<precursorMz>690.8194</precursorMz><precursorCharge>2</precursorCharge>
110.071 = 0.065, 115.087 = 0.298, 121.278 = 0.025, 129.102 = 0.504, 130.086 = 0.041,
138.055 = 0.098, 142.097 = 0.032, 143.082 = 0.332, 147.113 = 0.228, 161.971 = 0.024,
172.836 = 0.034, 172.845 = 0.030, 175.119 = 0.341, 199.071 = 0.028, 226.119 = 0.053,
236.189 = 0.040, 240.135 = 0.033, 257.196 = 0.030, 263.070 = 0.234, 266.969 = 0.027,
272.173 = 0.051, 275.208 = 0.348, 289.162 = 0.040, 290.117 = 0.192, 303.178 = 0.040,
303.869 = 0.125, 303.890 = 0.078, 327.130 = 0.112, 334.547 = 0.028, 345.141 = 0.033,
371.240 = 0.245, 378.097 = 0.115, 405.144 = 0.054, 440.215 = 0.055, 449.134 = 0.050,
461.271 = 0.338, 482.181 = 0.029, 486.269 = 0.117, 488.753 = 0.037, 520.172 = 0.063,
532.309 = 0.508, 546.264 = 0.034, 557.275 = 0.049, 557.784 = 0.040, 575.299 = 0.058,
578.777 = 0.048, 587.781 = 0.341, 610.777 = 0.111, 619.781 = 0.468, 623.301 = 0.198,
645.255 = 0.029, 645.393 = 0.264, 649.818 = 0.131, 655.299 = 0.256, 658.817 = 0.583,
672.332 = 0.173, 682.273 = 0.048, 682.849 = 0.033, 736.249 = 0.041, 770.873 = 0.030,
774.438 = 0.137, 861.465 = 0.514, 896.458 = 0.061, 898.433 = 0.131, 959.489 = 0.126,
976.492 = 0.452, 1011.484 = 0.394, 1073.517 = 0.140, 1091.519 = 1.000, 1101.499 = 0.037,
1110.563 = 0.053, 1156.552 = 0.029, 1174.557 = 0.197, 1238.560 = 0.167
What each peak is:
147.11 → y1 +K
275.21 → y2 +K
461.27 → y4 +GE
532.31 → y5 +A
645.39 → y6 +I
774.44 → y7 +E
861.47 → y8 +S
976.49 → y9 +N(+0.98)
488.75 → y9^2
1091.52 → y10 +D
546.26 → y10^2
1238.56 → y11 +M(+15.99)
619.78 → y11^2
655.30 → y12^2 +A
143.08 → b2 +AA
290.12 → b3 +M(+15.99)
405.14 → b4 +D
520.17 → b5 +N(+0.98)
736.25 → b7 +SE
129.10 → y1-18
130.09 → y1-17
257.20 → y2-18
1073.52 → y10-18
1174.56 → y11-64
587.78 → y11-64^2
610.78 → y11-18^2
623.30 → y12-64^2
226.12 → b3-64
115.09 → a2
658.82 → prec-64^2
263.07 → M(+15.99)D internal
378.10 → M(+15.99)DN(+0.98) internal
449.13 → AM(+15.99)DN(+0.98) internal
Potential peptides:
#1 AAM(+15.99)DN(+0.98)SEIAGEKK 0.99
Modified residues: oxidation on M3 and deamidation on N5 | Formula: C55H93N15O24S | Calculated mass: 1379.6239 Da | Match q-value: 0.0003 | Order taken from the database: G10-E11

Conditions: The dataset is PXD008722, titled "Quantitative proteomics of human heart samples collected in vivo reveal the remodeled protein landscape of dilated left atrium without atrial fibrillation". Source organism: Homo sapiens. Conditions of this sample: material: right atrium biopsy; clinical group: mitral valve regurgitation; fraction: 7. Proteolysis: trypsin. Instrument = Q Exactive; fragmentation = HCD.